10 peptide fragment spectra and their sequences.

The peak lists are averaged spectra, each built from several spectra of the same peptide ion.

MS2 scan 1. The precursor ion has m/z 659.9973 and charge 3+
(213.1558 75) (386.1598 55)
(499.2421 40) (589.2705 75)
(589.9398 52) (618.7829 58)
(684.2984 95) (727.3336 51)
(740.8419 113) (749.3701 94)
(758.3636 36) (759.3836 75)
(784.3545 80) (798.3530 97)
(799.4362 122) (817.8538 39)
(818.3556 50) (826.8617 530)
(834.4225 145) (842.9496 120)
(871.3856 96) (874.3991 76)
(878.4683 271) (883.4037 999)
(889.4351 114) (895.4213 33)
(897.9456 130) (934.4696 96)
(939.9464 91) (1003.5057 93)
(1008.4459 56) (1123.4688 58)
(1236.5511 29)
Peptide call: VIIGDIMIDHSGPMLETH
Assignment confidence: firm, 99%
Other contenders: none
Marked peaks:
(213.1558 75) [b2] (386.1598 55) [y3]
(499.2421 40) [y4] (589.2705 75) [y16³⁺]
(589.9398 52) [?] (618.7829 58) [y11²⁺]
(684.2984 95) [y12²⁺] (727.3336 51) [y6]
(740.8419 113) [y13²⁺] (749.3701 94) [?]
(758.3636 36) [?] (759.3836 75) [?]
(784.3545 80) [y7] (798.3530 97) [y14²⁺]
(799.4362 122) [?] (817.8538 39) [y15-H2O²⁺]
(818.3556 50) [y15-H2O²⁺+i] (826.8617 530) [y15²⁺]
(834.4225 145) [?] (842.9496 120) [?]
(871.3856 96) [y8] (874.3991 76) [y16-H2O²⁺]
(878.4683 271) [?] (883.4037 999) [y16²⁺]
(889.4351 114) [?] (895.4213 33) [?]
(897.9456 130) [?] (934.4696 96) [?]
(939.9464 91) [y17²⁺] (1003.5057 93) [?]
(1008.4459 56) [y9] (1123.4688 58) [y10]
(1236.5511 29) [y11]

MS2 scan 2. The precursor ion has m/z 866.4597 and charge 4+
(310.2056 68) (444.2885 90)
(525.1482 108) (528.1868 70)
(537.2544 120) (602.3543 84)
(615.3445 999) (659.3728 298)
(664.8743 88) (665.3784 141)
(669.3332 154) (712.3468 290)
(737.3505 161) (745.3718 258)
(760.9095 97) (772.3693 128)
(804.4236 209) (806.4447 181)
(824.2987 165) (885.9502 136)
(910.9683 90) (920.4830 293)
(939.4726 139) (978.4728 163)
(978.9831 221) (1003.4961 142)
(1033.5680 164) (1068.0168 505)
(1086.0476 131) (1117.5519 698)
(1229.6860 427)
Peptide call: WHLPLGAVVHPLAESPDGEEVPVINFGSAGVIR
Assignment confidence: good, 90%
Other contenders: none
Marked peaks:
(310.2056 68) [int(PVI)] (444.2885 90) [y4]
(525.1482 108) [?] (528.1868 70) [int(PDGEE)]
(537.2544 120) [?] (602.3543 84) [y6]
(615.3445 999) [y12²⁺] (659.3728 298) [y7]
(664.8743 88) [y13²⁺] (665.3784 141) [y13²⁺+i]
(669.3332 154) [b19³⁺] (712.3468 290) [b20³⁺]
(737.3505 161) [?] (745.3718 258) [b21³⁺]
(760.9095 97) [b14²⁺] (772.3693 128) [?]
(804.4236 209) [b15²⁺] (806.4447 181) [y8]
(824.2987 165) [?] (885.9502 136) [?]
(910.9683 90) [?] (920.4830 293) [y9]
(939.4726 139) [y28³⁺] (978.4728 163) [?]
(978.9831 221) [?] (1003.4961 142) [b19²⁺]
(1033.5680 164) [y10] (1068.0168 505) [b20²⁺]
(1086.0476 131) [?] (1117.5519 698) [b21²⁺]
(1229.6860 427) [y12]

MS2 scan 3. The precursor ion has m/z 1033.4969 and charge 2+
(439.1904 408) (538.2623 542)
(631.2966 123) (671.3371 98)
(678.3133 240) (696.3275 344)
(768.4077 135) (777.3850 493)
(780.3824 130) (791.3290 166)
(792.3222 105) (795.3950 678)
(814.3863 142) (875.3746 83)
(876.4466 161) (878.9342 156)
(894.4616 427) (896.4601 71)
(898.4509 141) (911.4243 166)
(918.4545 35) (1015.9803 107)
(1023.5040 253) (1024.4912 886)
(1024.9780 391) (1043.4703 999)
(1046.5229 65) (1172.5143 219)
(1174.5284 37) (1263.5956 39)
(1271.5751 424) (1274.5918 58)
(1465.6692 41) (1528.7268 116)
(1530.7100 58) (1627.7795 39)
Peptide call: YFQVGTVVEPASEFYSSR
Assignment confidence: good, 90%
Other contenders: none
Marked peaks:
(439.1904 408) [b3] (538.2623 542) [b4]
(631.2966 123) [?] (671.3371 98) [?]
(678.3133 240) [b6-H2O] (696.3275 344) [b6]
(768.4077 135) [?] (777.3850 493) [b7-H2O]
(780.3824 130) [?] (791.3290 166) [?]
(792.3222 105) [?] (795.3950 678) [b7]
(814.3863 142) [y15²⁺] (875.3746 83) [y7]
(876.4466 161) [b8-H2O] (878.9342 156) [?]
(894.4616 427) [b8] (896.4601 71) [?]
(898.4509 141) [?] (911.4243 166) [?]
(918.4545 35) [?] (1015.9803 107) [?]
(1023.5040 253) [b9] (1024.4912 886) [parent-H2O²⁺]
(1024.9780 391) [parent-NH3²⁺] (1043.4703 999) [y9]
(1046.5229 65) [?] (1172.5143 219) [y10]
(1174.5284 37) [?] (1263.5956 39) [?]
(1271.5751 424) [y11] (1274.5918 58) [?]
(1465.6692 41) [?] (1528.7268 116) [y14]
(1530.7100 58) [?] (1627.7795 39) [y15]

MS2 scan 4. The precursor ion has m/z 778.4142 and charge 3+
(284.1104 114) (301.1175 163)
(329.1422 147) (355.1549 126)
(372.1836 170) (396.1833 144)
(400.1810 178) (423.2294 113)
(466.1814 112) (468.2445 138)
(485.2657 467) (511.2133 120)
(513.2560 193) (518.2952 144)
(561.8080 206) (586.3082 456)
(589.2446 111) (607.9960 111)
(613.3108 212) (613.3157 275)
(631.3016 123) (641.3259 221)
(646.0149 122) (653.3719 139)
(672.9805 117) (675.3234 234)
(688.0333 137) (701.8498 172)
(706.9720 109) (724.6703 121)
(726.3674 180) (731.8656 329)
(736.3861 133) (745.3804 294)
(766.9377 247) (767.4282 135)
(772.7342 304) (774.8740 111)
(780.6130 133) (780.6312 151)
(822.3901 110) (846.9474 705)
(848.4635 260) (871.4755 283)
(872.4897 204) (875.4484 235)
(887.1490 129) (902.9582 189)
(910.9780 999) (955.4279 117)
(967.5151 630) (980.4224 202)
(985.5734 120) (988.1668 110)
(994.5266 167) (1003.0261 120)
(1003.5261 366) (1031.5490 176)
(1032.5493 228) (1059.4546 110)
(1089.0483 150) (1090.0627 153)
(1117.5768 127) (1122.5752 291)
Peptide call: VGDGALQC[+57.0215]VQAIHITALPNLDK
Assignment confidence: firm, 99%
Other contenders: none
Marked peaks:
(284.1104 114) [?] (301.1175 163) [?]
(329.1422 147) [b4] (355.1549 126) [?]
(372.1836 170) [a5] (396.1833 144) [?]
(400.1810 178) [b5] (423.2294 113) [int(HITA)]
(466.1814 112) [?] (468.2445 138) [?]
(485.2657 467) [a6] (511.2133 120) [?]
(513.2560 193) [b6] (518.2952 144) [?]
(561.8080 206) [?] (586.3082 456) [y5]
(589.2446 111) [?] (607.9960 111) [?]
(613.3108 212) [?] (613.3157 275) [a7]
(631.3016 123) [?] (641.3259 221) [b7]
(646.0149 122) [?] (653.3719 139) [y12²⁺]
(672.9805 117) [?] (675.3234 234) [b13²⁺]
(688.0333 137) [y19³⁺] (701.8498 172) [?]
(706.9720 109) [?] (724.6703 121) [?]
(726.3674 180) [y20³⁺] (731.8656 329) [b14²⁺]
(736.3861 133) [?] (745.3804 294) [y21³⁺]
(766.9377 247) [y14²⁺] (767.4282 135) [y14²⁺+i]
(772.7342 304) [parent-NH3³⁺] (774.8740 111) [?]
(780.6130 133) [?] (780.6312 151) [?]
(822.3901 110) [?] (846.9474 705) [y15²⁺]
(848.4635 260) [?] (871.4755 283) [y8]
(872.4897 204) [y8+i] (875.4484 235) [?]
(887.1490 129) [?] (902.9582 189) [?]
(910.9780 999) [y16²⁺] (955.4279 117) [?]
(967.5151 630) [y17²⁺] (980.4224 202) [?]
(985.5734 120) [?] (988.1668 110) [?]
(994.5266 167) [y18-NH3²⁺] (1003.0261 120) [y18²⁺]
(1003.5261 366) [?] (1031.5490 176) [y19²⁺]
(1032.5493 228) [?] (1059.4546 110) [?]
(1089.0483 150) [y20²⁺] (1090.0627 153) [?]
(1117.5768 127) [y21²⁺] (1122.5752 291) [?]

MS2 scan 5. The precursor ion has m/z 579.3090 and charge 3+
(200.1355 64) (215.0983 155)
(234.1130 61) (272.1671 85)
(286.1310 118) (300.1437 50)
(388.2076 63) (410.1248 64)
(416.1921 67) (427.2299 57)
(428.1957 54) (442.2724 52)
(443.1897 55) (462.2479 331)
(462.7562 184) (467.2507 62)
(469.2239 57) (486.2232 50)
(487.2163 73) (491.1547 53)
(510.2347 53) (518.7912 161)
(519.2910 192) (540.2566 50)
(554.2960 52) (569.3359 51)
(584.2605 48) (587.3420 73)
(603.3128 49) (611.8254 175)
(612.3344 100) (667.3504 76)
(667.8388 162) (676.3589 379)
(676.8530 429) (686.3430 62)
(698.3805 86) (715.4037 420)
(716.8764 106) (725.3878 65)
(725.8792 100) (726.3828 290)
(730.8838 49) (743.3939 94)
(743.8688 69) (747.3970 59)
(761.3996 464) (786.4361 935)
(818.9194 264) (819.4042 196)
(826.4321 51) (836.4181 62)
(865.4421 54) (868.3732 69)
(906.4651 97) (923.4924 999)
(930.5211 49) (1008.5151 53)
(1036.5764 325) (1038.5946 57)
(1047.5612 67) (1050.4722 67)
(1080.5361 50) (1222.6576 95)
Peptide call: VDAVEWLHAQTTLPR
Assignment confidence: firm, 99%
Other contenders: none
Marked peaks:
(200.1355 64) [?] (215.0983 155) [b2]
(234.1130 61) [?] (272.1671 85) [y2]
(286.1310 118) [b3] (300.1437 50) [?]
(388.2076 63) [?] (410.1248 64) [?]
(416.1921 67) [?] (427.2299 57) [?]
(428.1957 54) [?] (442.2724 52) [?]
(443.1897 55) [?] (462.2479 331) [y8²⁺]
(462.7562 184) [y8²⁺+i] (467.2507 62) [?]
(469.2239 57) [?] (486.2232 50) [int(AVEW)]
(487.2163 73) [?] (491.1547 53) [?]
(510.2347 53) [?] (518.7912 161) [y9²⁺]
(519.2910 192) [y9²⁺+i] (540.2566 50) [?]
(554.2960 52) [?] (569.3359 51) [y5-H2O]
(584.2605 48) [?] (587.3420 73) [y5]
(603.3128 49) [y10-NH3²⁺] (611.8254 175) [y10²⁺]
(612.3344 100) [y10²⁺+i] (667.3504 76) [y11-H2O²⁺]
(667.8388 162) [?] (676.3589 379) [y11²⁺]
(676.8530 429) [y11²⁺+i] (686.3430 62) [?]
(698.3805 86) [y6-NH3] (715.4037 420) [y6]
(716.8764 106) [y12-H2O²⁺] (725.3878 65) [?]
(725.8792 100) [y12²⁺] (726.3828 290) [?]
(730.8838 49) [?] (743.3939 94) [?]
(743.8688 69) [?] (747.3970 59) [?]
(761.3996 464) [y13²⁺] (786.4361 935) [y7]
(818.9194 264) [y14²⁺] (819.4042 196) [?]
(826.4321 51) [?] (836.4181 62) [?]
(865.4421 54) [?] (868.3732 69) [?]
(906.4651 97) [y8-NH3] (923.4924 999) [y8]
(930.5211 49) [?] (1008.5151 53) [?]
(1036.5764 325) [y9] (1038.5946 57) [?]
(1047.5612 67) [?] (1050.4722 67) [?]
(1080.5361 50) [?] (1222.6576 95) [y10]

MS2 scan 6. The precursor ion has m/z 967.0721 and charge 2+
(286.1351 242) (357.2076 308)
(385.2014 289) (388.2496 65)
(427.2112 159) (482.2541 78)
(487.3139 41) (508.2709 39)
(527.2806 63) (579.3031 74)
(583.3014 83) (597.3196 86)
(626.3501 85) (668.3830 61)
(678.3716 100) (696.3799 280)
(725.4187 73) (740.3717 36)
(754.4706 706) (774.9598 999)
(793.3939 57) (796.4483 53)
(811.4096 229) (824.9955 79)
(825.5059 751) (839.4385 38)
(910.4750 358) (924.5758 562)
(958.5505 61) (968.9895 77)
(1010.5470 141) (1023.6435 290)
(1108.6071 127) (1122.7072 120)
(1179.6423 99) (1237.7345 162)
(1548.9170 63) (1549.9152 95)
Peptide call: VADVPTLDVVVAPGLVAVAK
Assignment confidence: firm, 99%
Other contenders: none
Marked peaks:
(286.1351 242) [b3] (357.2076 308) [a4]
(385.2014 289) [b4] (388.2496 65) [y4]
(427.2112 159) [int(PTLD)] (482.2541 78) [b5]
(487.3139 41) [y5] (508.2709 39) [?]
(527.2806 63) [?] (579.3031 74) [?]
(583.3014 83) [b6] (597.3196 86) [?]
(626.3501 85) [?] (668.3830 61) [a7]
(678.3716 100) [b7-H2O] (696.3799 280) [b7]
(725.4187 73) [?] (740.3717 36) [?]
(754.4706 706) [y8] (774.9598 999) [y16²⁺]
(793.3939 57) [b8-H2O] (796.4483 53) [?]
(811.4096 229) [b8] (824.9955 79) [?]
(825.5059 751) [y9] (839.4385 38) [?]
(910.4750 358) [b9] (924.5758 562) [y10]
(958.5505 61) [parent-NH3²⁺] (968.9895 77) [?]
(1010.5470 141) [?] (1023.6435 290) [y11]
(1108.6071 127) [b11] (1122.7072 120) [y12]
(1179.6423 99) [b12] (1237.7345 162) [y13]
(1548.9170 63) [y16] (1549.9152 95) [y16+i]

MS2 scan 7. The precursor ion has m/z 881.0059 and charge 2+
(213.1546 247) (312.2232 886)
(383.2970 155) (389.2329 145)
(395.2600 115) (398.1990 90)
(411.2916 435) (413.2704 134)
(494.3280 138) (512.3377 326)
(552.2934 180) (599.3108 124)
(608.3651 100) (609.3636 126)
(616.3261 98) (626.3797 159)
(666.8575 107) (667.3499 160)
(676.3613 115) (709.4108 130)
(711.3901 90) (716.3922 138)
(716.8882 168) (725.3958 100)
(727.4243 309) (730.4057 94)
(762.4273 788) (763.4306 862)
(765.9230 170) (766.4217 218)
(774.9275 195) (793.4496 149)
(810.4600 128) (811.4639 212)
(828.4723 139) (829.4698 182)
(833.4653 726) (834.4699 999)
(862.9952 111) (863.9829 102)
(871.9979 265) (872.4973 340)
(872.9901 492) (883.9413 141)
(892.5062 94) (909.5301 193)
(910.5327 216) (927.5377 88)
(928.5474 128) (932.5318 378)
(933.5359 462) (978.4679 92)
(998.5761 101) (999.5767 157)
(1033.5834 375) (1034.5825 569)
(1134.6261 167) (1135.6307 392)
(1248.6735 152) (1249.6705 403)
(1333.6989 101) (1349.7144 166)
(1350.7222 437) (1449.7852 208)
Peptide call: VLVVTN[+0.9840]TTVAPLYLEK
Assignment confidence: firm, 99%
Other contenders: none
Marked peaks:
(213.1546 247) [b2] (312.2232 886) [b3]
(383.2970 155) [a4] (389.2329 145) [y3]
(395.2600 115) [?] (398.1990 90) [?]
(411.2916 435) [b4] (413.2704 134) [int(LVVT)]
(494.3280 138) [b5-H2O] (512.3377 326) [b5]
(552.2934 180) [y4] (599.3108 124) [?]
(608.3651 100) [?] (609.3636 126) [b6-H2O]
(616.3261 98) [y11-H2O²⁺] (626.3797 159) [?]
(666.8575 107) [y12-H2O²⁺] (667.3499 160) [y12-NH3²⁺]
(676.3613 115) [?] (709.4108 130) [?]
(711.3901 90) [b7-NH3] (716.3922 138) [y13-H2O²⁺]
(716.8882 168) [y13-NH3²⁺] (725.3958 100) [y13²⁺]
(727.4243 309) [?] (730.4057 94) [?]
(762.4273 788) [y6] (763.4306 862) [?]
(765.9230 170) [y14-H2O²⁺] (766.4217 218) [y14-NH3²⁺]
(774.9275 195) [y14²⁺] (793.4496 149) [?]
(810.4600 128) [?] (811.4639 212) [b8-H2O]
(828.4723 139) [?] (829.4698 182) [b8]
(833.4653 726) [y7] (834.4699 999) [?]
(862.9952 111) [?] (863.9829 102) [?]
(871.9979 265) [parent-H2O²⁺] (872.4973 340) [parent-NH3²⁺]
(872.9901 492) [parent-NH3²⁺+i] (883.9413 141) [?]
(892.5062 94) [?] (909.5301 193) [?]
(910.5327 216) [b9-H2O] (927.5377 88) [?]
(928.5474 128) [b9] (932.5318 378) [y8]
(933.5359 462) [?] (978.4679 92) [?]
(998.5761 101) [?] (999.5767 157) [b10]
(1033.5834 375) [y9] (1034.5825 569) [?]
(1134.6261 167) [y10] (1135.6307 392) [?]
(1248.6735 152) [?] (1249.6705 403) [y11]
(1333.6989 101) [y12-NH3] (1349.7144 166) [?]
(1350.7222 437) [y12] (1449.7852 208) [y13]

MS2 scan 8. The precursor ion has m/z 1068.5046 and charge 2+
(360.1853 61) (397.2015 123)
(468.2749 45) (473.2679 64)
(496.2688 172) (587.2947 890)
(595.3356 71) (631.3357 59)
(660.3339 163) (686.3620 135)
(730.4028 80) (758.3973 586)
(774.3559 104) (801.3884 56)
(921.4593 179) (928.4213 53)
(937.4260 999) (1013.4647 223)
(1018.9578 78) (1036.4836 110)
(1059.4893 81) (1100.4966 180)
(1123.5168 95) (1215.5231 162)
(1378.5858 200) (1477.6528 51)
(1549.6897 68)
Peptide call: VYPLDAVYDSPDDVPEDVK
Assignment confidence: firm, 99%
Other contenders: none
Marked peaks:
(360.1853 61) [b3] (397.2015 123) [int(PLDA)]
(468.2749 45) [?] (473.2679 64) [b4]
(496.2688 172) [int(PLDAV)] (587.2947 890) [y5]
(595.3356 71) [?] (631.3357 59) [?]
(660.3339 163) [?] (686.3620 135) [y6]
(730.4028 80) [a7] (758.3973 586) [b7]
(774.3559 104) [?] (801.3884 56) [y7]
(921.4593 179) [b8] (928.4213 53) [y17-H2O²⁺]
(937.4260 999) [y17²⁺] (1013.4647 223) [y9]
(1018.9578 78) [y18²⁺] (1036.4836 110) [b9]
(1059.4893 81) [parent-H2O²⁺] (1100.4966 180) [y10]
(1123.5168 95) [b10] (1215.5231 162) [y11]
(1378.5858 200) [y12] (1477.6528 51) [y13]
(1549.6897 68) [b14]

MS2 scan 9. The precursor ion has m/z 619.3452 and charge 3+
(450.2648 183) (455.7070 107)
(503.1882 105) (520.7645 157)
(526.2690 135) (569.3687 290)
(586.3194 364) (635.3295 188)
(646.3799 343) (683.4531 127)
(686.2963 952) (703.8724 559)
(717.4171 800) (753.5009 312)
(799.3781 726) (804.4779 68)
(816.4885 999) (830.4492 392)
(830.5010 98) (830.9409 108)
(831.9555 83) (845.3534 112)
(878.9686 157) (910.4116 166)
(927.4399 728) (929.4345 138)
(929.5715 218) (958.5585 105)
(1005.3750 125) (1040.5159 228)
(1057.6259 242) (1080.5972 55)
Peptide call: VPGPVPVAVLQIC[+57.0215]VDHR
Assignment confidence: firm, 99%
Other contenders: none
Marked peaks:
(450.2648 183) [b5] (455.7070 107) [y7-NH3²⁺]
(503.1882 105) [?] (520.7645 157) [y8²⁺]
(526.2690 135) [y4] (569.3687 290) [?]
(586.3194 364) [y16³⁺] (635.3295 188) [?]
(646.3799 343) [b7] (683.4531 127) [?]
(686.2963 952) [y5] (703.8724 559) [y12²⁺]
(717.4171 800) [b8] (753.5009 312) [?]
(799.3781 726) [y6] (804.4779 68) [?]
(816.4885 999) [b9] (830.4492 392) [y15²⁺]
(830.5010 98) [?] (830.9409 108) [y15²⁺+i]
(831.9555 83) [?] (845.3534 112) [?]
(878.9686 157) [y16²⁺] (910.4116 166) [y7-NH3]
(927.4399 728) [y7] (929.4345 138) [?]
(929.5715 218) [b10] (958.5585 105) [?]
(1005.3750 125) [?] (1040.5159 228) [y8]
(1057.6259 242) [b11] (1080.5972 55) [?]

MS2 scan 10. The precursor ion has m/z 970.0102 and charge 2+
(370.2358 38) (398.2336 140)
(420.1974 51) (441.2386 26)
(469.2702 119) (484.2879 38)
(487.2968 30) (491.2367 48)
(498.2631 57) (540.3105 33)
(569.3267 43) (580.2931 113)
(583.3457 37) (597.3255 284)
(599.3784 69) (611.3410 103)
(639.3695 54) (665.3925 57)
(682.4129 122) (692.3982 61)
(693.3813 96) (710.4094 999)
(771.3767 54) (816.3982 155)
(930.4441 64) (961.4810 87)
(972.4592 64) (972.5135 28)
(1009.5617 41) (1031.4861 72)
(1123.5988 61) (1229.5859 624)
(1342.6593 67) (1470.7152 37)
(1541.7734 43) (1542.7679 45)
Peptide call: VGAAVAQLPTTNPEVASGEK
Assignment confidence: good, 90%
Other contenders: none
Marked peaks:
(370.2358 38) [a5] (398.2336 140) [b5]
(420.1974 51) [y4] (441.2386 26) [?]
(469.2702 119) [b6] (484.2879 38) [?]
(487.2968 30) [?] (491.2367 48) [y5]
(498.2631 57) [?] (540.3105 33) [?]
(569.3267 43) [a7] (580.2931 113) [b7-NH3]
(583.3457 37) [?] (597.3255 284) [b7]
(599.3784 69) [?] (611.3410 103) [?]
(639.3695 54) [?] (665.3925 57) [?]
(682.4129 122) [a8] (692.3982 61) [b8-H2O]
(693.3813 96) [b8-NH3] (710.4094 999) [b8]
(771.3767 54) [y15²⁺] (816.3982 155) [y8]
(930.4441 64) [y9] (961.4810 87) [parent-NH3²⁺]
(972.4592 64) [?] (972.5135 28) [?]
(1009.5617 41) [b11] (1031.4861 72) [y10]
(1123.5988 61) [b12] (1229.5859 624) [y12]
(1342.6593 67) [y13] (1470.7152 37) [y14]
(1541.7734 43) [y15] (1542.7679 45) [y15+i]

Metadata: Species: Zea mays. Fragmentation | CID.